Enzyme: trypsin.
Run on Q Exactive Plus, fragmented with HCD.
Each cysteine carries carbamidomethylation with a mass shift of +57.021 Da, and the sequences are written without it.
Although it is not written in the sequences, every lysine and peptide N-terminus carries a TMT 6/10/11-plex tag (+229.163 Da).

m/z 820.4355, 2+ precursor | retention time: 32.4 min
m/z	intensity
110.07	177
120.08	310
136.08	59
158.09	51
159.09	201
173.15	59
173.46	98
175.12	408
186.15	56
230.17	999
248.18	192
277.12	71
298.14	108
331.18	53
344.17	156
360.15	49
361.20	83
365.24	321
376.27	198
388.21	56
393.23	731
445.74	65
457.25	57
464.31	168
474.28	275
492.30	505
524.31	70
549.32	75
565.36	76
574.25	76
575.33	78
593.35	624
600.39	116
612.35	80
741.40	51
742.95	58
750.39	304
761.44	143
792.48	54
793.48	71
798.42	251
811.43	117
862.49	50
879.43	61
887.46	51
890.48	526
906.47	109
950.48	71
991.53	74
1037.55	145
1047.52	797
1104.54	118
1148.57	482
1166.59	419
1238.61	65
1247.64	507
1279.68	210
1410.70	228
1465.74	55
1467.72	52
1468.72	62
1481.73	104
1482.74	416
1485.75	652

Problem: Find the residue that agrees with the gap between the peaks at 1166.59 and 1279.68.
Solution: The observed gap, 113.09, agrees with the residue mass of leucine or isoleucine (L/I), 113.08.

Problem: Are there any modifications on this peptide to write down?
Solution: Negative.

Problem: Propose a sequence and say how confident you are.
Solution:
  YVTPAEFELWR: 0.99

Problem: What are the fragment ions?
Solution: 120.08: imm F, 136.08: imm Y, 158.09: y1-NH3, 159.09: imm W, 175.12: y1, 230.17: cleaved tag, 277.12: EF internal, 298.14: PAE internal, 344.17: y2-NH3, 361.20: y2, 365.24: a1, 393.23: b1, 457.25: y3-NH3, 464.31: a2, 474.28: y3, 492.30: b2, 565.36: a3, 574.25: PAEFE internal, 575.33: b3-H2O, 593.35: b3, 750.39: y5, 761.44: b5, 811.43: prec-H2O^2, 879.43: y6, 890.48: b6, 950.48: y7, 1037.55: b7, 1047.52: y8, 1148.57: y9, 1166.59: b8, 1247.64: y10, 1279.68: b9

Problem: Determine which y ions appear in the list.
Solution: y1, y2, y3, y5, y6, y7, y8, y9 and y10.

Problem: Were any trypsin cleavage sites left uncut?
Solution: There are none.